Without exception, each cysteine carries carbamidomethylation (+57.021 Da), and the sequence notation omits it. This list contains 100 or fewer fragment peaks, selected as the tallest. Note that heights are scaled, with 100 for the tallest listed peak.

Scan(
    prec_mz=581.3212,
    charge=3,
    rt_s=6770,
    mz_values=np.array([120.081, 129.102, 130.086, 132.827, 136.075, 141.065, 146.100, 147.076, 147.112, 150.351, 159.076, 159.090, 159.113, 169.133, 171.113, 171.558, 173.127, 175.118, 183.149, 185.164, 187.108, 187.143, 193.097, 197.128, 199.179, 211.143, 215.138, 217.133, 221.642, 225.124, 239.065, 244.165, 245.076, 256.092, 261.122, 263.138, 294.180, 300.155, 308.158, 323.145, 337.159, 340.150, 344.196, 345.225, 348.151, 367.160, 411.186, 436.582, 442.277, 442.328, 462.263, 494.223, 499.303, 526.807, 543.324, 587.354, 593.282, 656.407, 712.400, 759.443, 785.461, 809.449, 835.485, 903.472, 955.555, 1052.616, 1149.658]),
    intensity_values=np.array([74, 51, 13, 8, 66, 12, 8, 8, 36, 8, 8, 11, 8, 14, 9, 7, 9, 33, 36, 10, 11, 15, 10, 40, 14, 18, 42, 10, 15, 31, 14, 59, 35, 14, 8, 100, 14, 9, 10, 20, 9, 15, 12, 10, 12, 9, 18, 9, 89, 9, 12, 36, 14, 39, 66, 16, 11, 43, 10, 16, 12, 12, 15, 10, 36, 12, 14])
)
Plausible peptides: {"VSSGYVPPPVATPFVPK": 0.99}
PTMs: none; Precursor mass error: -1.9 ppm; Matched intensity: 35%; Bond coverage: 9 of 16; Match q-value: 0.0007; Taxon: Mus musculus; Order not shown by the fragments: V1-S2, S3-Y5, P9-V10, A11-T12, P13-V15
What each peak is: 120.081 [F immonium]; 129.102 [y_1-H2O]; 130.086 [y_1-NH3]; 136.075 [Y immonium]; 147.112 [y_1]; 159.113 [a_2]; 187.108 [b_2]; 244.165 [y_2]; 294.180 [y_5 2+]; 344.196 [PFV internal]; 494.223 [b_5]; 526.807 [y_10 2+]; 587.354 [y_5]; 593.282 [b_6]; 759.443 [y_7]; 955.555 [y_9]; 1052.616 [y_10]; 1149.658 [y_11]

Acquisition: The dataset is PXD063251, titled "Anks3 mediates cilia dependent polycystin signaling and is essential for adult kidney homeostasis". The origin of the sample is Mus musculus. Sample details: strain: Pkd1 flox/flox; Pax8rtTA; TetOCre; material: primary kidney cell culture; extract: anti-Anks3 immunoprecipitate, 75 kDa gel band. The proteins underwent trypsin digestion. Spectra were acquired on Q Exactive Plus.